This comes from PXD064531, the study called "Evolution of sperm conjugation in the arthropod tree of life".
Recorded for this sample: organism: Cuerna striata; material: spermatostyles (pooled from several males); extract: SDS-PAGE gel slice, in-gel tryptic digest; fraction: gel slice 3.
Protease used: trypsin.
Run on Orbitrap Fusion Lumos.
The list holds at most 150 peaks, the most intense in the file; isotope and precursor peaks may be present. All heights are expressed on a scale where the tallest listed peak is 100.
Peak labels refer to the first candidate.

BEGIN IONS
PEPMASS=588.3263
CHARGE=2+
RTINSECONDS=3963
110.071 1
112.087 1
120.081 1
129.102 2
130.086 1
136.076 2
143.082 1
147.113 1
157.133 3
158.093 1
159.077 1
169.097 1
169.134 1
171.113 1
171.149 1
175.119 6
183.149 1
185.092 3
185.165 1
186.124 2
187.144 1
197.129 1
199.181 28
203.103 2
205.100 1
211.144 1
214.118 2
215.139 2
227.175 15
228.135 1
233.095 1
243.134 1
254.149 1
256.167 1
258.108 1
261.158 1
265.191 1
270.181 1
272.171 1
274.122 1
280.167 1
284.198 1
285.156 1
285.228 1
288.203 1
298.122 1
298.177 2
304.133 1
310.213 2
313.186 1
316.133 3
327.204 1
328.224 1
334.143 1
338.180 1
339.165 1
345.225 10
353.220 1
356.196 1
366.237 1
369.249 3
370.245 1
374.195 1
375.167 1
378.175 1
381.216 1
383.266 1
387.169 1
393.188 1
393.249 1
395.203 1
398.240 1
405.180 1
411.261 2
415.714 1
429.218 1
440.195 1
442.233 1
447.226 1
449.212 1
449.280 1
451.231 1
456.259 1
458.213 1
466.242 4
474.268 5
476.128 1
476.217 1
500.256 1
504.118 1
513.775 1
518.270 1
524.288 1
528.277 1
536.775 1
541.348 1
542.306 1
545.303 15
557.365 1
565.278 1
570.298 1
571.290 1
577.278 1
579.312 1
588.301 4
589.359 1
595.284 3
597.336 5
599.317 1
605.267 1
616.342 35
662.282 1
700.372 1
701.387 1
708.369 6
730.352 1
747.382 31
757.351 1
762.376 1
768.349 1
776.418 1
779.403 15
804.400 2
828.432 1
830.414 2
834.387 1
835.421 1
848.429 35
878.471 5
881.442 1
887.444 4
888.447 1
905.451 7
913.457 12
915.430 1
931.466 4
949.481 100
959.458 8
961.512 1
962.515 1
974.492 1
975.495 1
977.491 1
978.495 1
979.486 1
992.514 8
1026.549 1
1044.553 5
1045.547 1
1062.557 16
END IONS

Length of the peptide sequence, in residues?
11 residues in total.

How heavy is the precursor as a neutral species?
1174.638 Da; that is (m/z − 1.00728) times 2.

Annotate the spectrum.
175.12 = y1, 288.20 = y2, 345.23 = y3, 474.27 = y4, 545.30 = y5, 616.34 = y6, 747.38 = y7, 374.20 = y7^2+, 848.43 = y8, 949.48 = y9, 1062.56 = y10, 227.18 = b2, 328.22 = b3, 158.09 = y1-NH3, 456.26 = y4-H2O, 528.28 = y5-NH3, 599.32 = y6-NH3, 730.35 = y7-NH3, 830.41 = y8-H2O, 415.71 = y8-H2O^2+, 931.47 = y9-H2O, 466.24 = y9-H2O^2+, 1044.55 = y10-H2O, 310.21 = b3-H2O, 411.26 = b4-H2O, 542.31 = b5-H2O, 199.18 = a2, 143.08 = internal AA, 171.11 = internal GL, 185.09 = internal TT-H2O, 187.14 = internal LT-CO, 197.13 = internal LT-H2O, 203.10 = internal TT, 205.10 = internal TM-CO, 215.14 = internal LT, 233.10 = internal TM, 258.11 = internal AEG, 274.12 = internal MAA, 304.13 = internal TMA, 316.13 = internal TTM-H2O, 334.14 = internal TTM, 375.17 = internal TMAA, 405.18 = internal TTMA, 447.23 = internal LTTM, 112.09 = imm(R-NH3)

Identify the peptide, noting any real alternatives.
{"ILTTMAAEGLR": "firm, 99%"}

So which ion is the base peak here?
m/z 949.481 is due to y9, that is, the last 9 residues (TTMAAEGLR), charge 1+.

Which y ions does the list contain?
y1, y2, y3, y4, y5, y6, y7, y8, y9 and y10.

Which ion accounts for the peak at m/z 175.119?
The annotation at m/z 175.119 is y1, which stands for the last residue (R), charge 1+.

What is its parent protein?
3-hydroxyacyl-CoA dehydrogenase C-terminal domain-containing protein (g.34300, A0A1B6F8H7, Cuerna arida), residues 130 to 140.